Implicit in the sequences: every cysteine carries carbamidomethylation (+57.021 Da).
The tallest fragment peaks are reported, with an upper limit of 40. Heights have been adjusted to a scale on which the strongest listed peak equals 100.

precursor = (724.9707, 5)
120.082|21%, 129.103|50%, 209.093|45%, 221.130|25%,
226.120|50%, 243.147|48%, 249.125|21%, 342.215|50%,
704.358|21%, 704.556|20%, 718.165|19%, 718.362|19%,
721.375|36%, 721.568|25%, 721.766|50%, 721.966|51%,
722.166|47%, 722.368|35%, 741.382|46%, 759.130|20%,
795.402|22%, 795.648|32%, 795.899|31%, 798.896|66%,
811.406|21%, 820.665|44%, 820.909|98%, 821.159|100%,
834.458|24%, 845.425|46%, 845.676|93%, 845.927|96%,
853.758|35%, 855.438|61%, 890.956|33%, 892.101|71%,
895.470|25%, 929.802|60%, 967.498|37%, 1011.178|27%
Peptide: NKVTFMLLDQNNREHAIDAFRPDLSSASFQR
Probability correct: 90%
PTMs: none
Calculated mass: 3619.7954 Da
Error: +6.0 ppm
Backbone bonds with an ion: 12 of 30
Observed mass: 3619.817 Da
Stretches of unproven order: N1-K2, T4-F5, Q10-H15, A19-D23, L24-R31
Annotation:
- 892.101: y_23(3+)
- 798.896: y_14(2+)
- 855.438: y_15(2+)
- 929.802: y_24(3+)
- 721.966: precursor-17(5+) 2nd isotope
- 342.215: b_3
- 721.766: precursor-17(5+) isotope
- 226.120: b_2-17
- 243.147: b_2
- 722.166: precursor-17(5+) 3rd isotope
- 741.382: y_13(2+)
- 967.498: y_25(3+)
- 721.375: b_6
- 853.758: y_22(3+)
- 890.956: y_16(2+)
- 1011.178: y_26(3+)
- 721.568: precursor-17(5+)
- 895.470: y_8
- 221.130: int. TF-28
- 834.458: b_7
- 249.125: int. TF
- 120.082: imm. F

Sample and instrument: The sample is from Homo sapiens. Proteolytic enzyme: trypsin. MS2 fragmentation method: HCD.